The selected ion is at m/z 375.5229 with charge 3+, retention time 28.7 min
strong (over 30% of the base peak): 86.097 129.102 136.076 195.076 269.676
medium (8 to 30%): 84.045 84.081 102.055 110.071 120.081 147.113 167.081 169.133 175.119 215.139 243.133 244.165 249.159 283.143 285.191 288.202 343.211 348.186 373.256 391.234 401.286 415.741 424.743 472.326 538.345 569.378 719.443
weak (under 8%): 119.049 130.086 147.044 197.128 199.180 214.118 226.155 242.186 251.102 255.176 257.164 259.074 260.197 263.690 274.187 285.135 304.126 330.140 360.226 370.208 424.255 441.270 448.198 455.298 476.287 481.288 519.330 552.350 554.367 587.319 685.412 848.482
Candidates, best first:
1) EM[Oxidation]YFHLIR	almost certain
Molecular formula: C52H77N13O13S; Monoisotopic mass: 1123.5485 Da; Mass error: -1.4 ppm; Share of listed intensity explained: 47%; Measured neutral mass: 1123.547 Da
Ion assignments:
m/z 136.076: immonium Y
m/z 86.097: immonium L/I
m/z 269.676: y4²⁺
m/z 175.119: y1
m/z 538.345: y4
m/z 401.286: y3
m/z 120.081: immonium F
m/z 110.071: immonium H
m/z 424.743: y6²⁺
m/z 343.211: y5²⁺
m/z 288.202: y2
m/z 84.045: immonium E-H2O
m/z 102.055: a1
m/z 685.412: y5
m/z 259.074: b2-H2O
m/z 285.135: int. FH
m/z 848.482: y6
m/z 448.198: int. YFH

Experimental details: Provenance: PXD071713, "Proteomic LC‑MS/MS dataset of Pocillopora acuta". Material from Pocillopora acuta was analysed. Proteins were subjected to digestion with trypsin. Data were collected with HCD fragmentation on Q Exactive HF.